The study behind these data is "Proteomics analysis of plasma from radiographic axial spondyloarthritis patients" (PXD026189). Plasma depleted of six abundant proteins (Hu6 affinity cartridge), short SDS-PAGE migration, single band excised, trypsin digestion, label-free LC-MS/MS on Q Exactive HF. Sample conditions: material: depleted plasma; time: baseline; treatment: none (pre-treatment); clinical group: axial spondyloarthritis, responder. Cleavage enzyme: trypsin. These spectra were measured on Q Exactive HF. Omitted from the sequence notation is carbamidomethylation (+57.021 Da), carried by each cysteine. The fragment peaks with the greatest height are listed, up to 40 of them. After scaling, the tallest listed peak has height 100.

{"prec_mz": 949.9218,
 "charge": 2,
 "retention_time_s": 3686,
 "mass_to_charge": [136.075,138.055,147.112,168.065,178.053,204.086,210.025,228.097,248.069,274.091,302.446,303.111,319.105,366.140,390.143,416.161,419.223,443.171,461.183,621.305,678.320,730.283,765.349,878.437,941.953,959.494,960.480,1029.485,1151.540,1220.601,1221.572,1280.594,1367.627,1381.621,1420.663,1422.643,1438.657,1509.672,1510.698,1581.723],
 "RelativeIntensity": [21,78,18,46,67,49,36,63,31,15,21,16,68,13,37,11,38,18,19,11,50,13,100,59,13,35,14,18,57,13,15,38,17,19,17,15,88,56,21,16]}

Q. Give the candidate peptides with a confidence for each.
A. {"SCAAAGTECLISGW[Oxidation]GNTK": "90%"}

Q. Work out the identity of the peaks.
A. y1 = 147.11, b2 = 248.07, int CAA = 303.11, b3 = 319.11, b4 = 390.14, y4 = 419.22, b5-H2O = 443.17, b5 = 461.18, y5 = 621.31, y6 = 678.32, b8-H2O = 730.28, y7 = 765.35, y8 = 878.44, y10 = 1151.54, y11 = 1280.59, y12 = 1381.62, y13-H2O = 1420.66, y13 = 1438.66, y14 = 1509.67

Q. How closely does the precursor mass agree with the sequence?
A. Taking 949.9222 as the calculated m/z, the error equals -0.4 ppm.

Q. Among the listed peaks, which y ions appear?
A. y1, y4, y5, y6, y7, y8, y10, y11, y12, y13 and y14.

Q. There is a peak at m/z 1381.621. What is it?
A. The peak at m/z 1381.621 belongs to y12, i.e. the last 12 residues (TECLISGWGNTK), charge 1+.